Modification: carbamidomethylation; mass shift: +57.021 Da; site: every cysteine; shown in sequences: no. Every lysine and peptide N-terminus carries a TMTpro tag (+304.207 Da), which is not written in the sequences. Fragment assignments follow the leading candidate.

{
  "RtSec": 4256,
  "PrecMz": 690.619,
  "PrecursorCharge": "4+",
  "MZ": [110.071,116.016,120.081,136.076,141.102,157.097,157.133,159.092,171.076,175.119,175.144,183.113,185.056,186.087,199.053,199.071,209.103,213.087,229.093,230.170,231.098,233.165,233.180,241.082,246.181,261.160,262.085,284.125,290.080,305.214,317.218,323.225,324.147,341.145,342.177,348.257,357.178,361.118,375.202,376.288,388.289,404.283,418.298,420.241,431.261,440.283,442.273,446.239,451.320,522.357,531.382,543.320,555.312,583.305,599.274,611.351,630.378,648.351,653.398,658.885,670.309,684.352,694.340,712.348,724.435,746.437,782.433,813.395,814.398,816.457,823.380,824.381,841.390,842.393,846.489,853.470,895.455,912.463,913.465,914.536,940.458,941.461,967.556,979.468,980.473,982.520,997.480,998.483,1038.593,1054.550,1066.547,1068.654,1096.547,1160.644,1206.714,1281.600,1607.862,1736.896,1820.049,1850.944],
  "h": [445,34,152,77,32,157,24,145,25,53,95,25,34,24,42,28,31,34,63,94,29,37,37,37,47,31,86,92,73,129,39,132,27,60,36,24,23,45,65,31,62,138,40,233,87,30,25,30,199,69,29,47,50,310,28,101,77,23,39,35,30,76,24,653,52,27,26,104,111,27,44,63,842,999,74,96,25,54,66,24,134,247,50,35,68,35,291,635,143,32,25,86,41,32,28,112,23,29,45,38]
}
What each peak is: 110.071 imm H, 451.320 y1, 305.214 intact tag, 846.489 b5, 522.357 y2, 724.435 y4, 418.298 b1, 653.398 y3, 1850.944 b14, 1736.896 b13, 531.382 b2, 1607.862 b12
Putative peptide: LLAEDPVLDHAEENNAAMAK
How sure: high, 90%
Mods: only the fixed ones
Monoisotopic mass: 2758.4457 Da
Backbone bonds with an ion: 10 of 19
Protein: Uracil phosphoribosyltransferase homolog (Uprt, A0A8I6G3Q5)
Protein's organism: Rattus norvegicus
Measured neutral mass: 2758.447 Da

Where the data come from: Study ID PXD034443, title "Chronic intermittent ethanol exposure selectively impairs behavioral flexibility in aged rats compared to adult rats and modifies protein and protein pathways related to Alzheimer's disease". Sampled organism(s): Rattus norvegicus. The peptides come from proteins digested with trypsin. What were the spectra measured on? Q Exactive HF.